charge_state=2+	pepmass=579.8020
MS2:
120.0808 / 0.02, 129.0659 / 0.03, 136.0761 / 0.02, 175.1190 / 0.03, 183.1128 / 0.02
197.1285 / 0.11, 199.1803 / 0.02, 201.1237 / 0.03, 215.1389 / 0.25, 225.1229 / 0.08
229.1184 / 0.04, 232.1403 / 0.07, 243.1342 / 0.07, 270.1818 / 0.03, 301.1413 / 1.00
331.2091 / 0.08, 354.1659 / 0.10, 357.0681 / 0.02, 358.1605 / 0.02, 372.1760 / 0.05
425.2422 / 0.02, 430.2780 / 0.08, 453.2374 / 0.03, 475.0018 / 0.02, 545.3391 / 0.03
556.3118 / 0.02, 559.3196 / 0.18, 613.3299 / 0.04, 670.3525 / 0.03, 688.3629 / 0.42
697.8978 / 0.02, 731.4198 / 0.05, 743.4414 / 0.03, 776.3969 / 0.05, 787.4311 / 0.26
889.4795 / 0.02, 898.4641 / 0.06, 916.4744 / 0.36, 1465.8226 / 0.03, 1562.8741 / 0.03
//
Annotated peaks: 175.1190 y1, 201.1237 int. EV-CO, 215.1389 a2, 225.1229 b2-H2O, 229.1184 int. EV, 232.1403 y2, 243.1342 b2, 331.2091 y3, 354.1659 b3-H2O, 358.1605 int. EVE, 372.1760 b3, 430.2780 y4, 453.2374 b4-H2O, 559.3196 y5, 670.3525 y6-H2O, 688.3629 y6, 787.4311 y7, 898.4641 y8-H2O, 916.4744 y8
Sequence: EIEVEEVVGR (prob. 99%)
Molecular formula: C49H83N13O19
Precursor mass error: -2.9 ppm
Share of listed intensity explained: 58%
Cleavages seen: 8 of 9
Precursor neutral mass: 1157.589 Da
Stretches of unproven order: E1-I2

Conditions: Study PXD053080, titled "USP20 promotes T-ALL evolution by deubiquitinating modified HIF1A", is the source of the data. Source organism: Homo sapiens. Sample details: material: cell lysate immunoprecipitate; genotype: USP20-Flag overexpression; treatment: control IgG pull-down. Protein digestion was performed with trypsin. Run on Orbitrap Exploris 480. Where isotope peaks gave a fragment's charge, it was converted to its singly charged m/z.